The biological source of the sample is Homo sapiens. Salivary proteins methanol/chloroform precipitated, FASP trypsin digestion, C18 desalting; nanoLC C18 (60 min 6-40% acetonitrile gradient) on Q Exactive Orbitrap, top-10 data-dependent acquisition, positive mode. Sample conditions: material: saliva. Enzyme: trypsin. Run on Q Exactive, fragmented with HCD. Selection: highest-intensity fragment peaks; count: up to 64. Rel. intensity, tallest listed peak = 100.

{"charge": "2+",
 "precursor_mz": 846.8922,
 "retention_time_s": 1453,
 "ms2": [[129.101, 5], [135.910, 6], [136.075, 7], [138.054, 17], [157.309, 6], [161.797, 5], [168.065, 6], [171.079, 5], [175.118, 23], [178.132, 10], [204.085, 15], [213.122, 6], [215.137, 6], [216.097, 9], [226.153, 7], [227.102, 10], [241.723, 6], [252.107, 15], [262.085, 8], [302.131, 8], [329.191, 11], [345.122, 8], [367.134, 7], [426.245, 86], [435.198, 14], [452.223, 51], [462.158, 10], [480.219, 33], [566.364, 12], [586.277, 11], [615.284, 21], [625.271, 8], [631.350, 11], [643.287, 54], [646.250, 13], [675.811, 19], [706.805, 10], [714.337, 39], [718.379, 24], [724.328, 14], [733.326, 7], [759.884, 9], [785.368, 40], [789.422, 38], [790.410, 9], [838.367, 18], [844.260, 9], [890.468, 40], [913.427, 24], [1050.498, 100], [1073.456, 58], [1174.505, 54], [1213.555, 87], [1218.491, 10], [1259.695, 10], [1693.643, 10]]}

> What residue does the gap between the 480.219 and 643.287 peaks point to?
The match is tyrosine (Y): gap 163.068, residue mass 163.063.

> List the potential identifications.
LDNHYC(cam)TASATAAAAR (99%)

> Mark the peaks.
136.075: Y immonium
175.118: y1
252.107: int NH
262.085: int C(cam)T
367.134: int DNH
452.223: a4
480.219: b4
615.284: a5
625.271: b5-H2O
631.350: y7
643.287: b5
675.811: y13^2+
718.379: y8
724.328: b14^2+
789.422: y9
838.367: precursor-NH3^2+
890.468: y10
1050.498: y11
1213.555: y12

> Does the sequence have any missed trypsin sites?
No, none.